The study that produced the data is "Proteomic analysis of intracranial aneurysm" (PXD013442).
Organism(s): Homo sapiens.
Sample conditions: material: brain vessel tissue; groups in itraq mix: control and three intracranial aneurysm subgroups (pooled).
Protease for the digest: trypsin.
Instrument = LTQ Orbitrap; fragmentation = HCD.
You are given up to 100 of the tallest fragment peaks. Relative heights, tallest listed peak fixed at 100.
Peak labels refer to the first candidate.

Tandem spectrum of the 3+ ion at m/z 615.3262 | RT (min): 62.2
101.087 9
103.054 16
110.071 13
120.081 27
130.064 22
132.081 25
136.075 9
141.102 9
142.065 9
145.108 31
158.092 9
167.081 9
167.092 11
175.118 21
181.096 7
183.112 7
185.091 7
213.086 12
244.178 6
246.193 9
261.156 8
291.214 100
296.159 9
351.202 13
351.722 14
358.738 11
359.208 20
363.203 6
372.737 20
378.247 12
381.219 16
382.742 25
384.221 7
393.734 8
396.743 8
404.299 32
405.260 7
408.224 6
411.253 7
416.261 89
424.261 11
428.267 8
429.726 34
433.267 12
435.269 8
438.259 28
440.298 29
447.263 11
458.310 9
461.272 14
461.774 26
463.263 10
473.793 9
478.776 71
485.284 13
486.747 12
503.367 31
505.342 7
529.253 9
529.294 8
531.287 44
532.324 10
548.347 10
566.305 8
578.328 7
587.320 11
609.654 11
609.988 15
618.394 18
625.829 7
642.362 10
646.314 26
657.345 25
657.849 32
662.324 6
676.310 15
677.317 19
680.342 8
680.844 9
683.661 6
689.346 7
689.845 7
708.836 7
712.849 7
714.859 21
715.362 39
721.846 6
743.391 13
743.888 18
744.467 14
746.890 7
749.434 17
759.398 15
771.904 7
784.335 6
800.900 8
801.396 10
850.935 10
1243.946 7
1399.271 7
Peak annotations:
* 145.108 = cleaved tag
* 158.092 = y(1)-NH3
* 175.118 = y(1)
* 244.178 = b(1)
* 359.208 = b(2)
* 363.203 = b(5)-H2O 2+
* 416.261 = y(3)
* 429.726 = b(6) 2+
* 486.747 = b(7) 2+
* 531.287 = y(4)
* 587.320 = b(4)
* 609.654 = prec-NH3 3+
* 609.988 = prec-NH3 3+ isotope
* 646.314 = y(5)
* 657.345 = b(10) 2+
* 657.849 = b(10) 2+ isotope
* 714.859 = b(11) 2+
* 743.391 = y(12) 2+
* 743.888 = y(12) 2+ isotope
* 759.398 = y(6)
* 800.900 = y(13) 2+
* 801.396 = y(13) 2+ isotope
Top candidate: (+144.10)-VDVERDNLLDDLQR (prob. 99%)
PTMs: an iTRAQ 4-plex tag on the N-terminus
Calculated mass: 1842.9557 Da
Precursor error: +0.6 ppm
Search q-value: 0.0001
Protein match: Desmin (DES, P17661)
Taxon: Homo sapiens